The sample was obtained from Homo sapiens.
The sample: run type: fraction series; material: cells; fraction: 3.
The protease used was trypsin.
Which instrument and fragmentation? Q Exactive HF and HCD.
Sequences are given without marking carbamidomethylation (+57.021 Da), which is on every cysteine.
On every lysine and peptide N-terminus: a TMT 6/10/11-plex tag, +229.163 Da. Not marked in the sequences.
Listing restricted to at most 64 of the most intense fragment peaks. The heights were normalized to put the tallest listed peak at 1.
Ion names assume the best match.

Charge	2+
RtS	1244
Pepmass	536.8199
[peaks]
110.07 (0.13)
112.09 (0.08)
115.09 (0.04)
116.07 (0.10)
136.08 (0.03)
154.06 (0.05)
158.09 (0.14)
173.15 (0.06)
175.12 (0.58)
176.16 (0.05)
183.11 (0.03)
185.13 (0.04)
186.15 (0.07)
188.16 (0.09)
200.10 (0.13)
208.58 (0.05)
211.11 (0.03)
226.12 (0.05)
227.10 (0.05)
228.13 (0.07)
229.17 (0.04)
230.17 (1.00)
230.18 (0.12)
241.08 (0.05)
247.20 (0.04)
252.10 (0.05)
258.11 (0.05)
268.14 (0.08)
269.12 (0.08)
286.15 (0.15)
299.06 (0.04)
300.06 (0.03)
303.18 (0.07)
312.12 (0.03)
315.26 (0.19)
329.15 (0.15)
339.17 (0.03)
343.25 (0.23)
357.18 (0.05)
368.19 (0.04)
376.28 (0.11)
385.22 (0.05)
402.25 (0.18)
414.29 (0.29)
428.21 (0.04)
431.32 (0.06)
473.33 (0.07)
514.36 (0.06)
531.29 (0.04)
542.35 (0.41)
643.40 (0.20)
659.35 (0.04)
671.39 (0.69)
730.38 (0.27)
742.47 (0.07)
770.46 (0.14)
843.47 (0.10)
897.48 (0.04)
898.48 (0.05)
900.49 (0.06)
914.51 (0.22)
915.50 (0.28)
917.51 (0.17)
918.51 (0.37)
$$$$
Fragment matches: {"y1 +R": 175.12, "y2 +Q": 303.18, "y3 +V": 402.25, "y4 +E": 531.29, "y5 +Q": 659.35, "y6 +A": 730.38, "b1 +I": 343.25, "b2 +A": 414.29, "b3 +Q": 542.35, "b4 +E": 671.39, "b5 +V": 770.46, "y1-17": 158.09, "y2-17": 286.15, "y3-17": 385.22, "a1": 315.26, "a3": 514.36, "a4": 643.40, "a5": 742.47, "internal AQ": 200.10, "internal VQ": 228.13, "internal QE": 258.11, "internal AQE": 329.15, "internal QEV-18": 339.17, "internal QEV": 357.18, "internal AQEV": 428.21, "R-17 immonium": 112.09, "intact tag": 230.17}
Call: IAQEVQR
Confidence in the match: 99%
Monoisotopic mass: 1071.6239 Da
Mass error: +1.2 ppm
Share of listed intensity explained: 64%
Bonds covered: 6 of 6
Protein: Negative elongation factor C/D (NELFCD, Q8IXH7)
Taxon: Homo sapiens
Measured neutral mass: 1071.625 Da